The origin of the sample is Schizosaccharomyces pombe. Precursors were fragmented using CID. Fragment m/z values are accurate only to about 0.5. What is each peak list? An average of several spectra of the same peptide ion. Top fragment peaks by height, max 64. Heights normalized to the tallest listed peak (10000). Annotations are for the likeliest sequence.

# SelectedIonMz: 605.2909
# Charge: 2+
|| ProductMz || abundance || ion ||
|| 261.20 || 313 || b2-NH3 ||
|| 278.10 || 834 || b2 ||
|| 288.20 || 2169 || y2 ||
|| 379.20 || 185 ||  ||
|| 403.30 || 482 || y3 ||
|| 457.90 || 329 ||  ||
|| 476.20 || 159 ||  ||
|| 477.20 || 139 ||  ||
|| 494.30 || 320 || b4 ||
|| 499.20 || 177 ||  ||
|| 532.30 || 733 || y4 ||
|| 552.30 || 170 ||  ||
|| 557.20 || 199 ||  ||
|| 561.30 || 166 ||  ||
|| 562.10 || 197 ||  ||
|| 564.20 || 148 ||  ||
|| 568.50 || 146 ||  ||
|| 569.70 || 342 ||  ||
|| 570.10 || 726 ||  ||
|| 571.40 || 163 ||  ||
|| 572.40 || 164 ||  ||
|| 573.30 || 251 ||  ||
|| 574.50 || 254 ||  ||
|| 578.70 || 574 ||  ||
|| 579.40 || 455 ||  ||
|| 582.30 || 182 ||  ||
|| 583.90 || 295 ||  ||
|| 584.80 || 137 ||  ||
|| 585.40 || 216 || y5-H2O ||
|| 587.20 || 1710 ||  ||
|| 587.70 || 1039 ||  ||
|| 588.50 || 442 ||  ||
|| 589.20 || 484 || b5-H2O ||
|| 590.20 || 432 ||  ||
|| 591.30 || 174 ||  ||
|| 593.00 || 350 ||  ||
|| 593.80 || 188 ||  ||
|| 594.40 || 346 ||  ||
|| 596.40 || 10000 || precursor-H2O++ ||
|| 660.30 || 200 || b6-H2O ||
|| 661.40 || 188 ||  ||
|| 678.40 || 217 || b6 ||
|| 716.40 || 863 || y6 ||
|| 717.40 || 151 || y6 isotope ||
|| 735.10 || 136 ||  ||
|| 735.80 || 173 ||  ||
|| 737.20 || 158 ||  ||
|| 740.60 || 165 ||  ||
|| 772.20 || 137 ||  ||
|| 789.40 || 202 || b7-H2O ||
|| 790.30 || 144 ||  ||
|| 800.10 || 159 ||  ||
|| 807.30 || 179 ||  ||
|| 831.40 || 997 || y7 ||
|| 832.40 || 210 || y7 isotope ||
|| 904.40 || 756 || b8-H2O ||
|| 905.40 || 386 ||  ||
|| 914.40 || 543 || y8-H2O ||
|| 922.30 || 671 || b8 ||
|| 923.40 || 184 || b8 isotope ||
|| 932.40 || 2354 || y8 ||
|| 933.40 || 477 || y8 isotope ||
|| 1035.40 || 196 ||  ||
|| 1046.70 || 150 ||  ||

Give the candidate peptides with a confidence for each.
YNTDIAEDLR - confident

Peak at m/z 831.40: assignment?
m/z 831.40: y7, the last 7 residues (DIAEDLR), charge 1+.

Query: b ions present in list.
b2, b4, b6 and b8.

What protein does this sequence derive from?
Uncharacterized protein C622.14 (SPCC622.14, O94601), residues 98 to 107.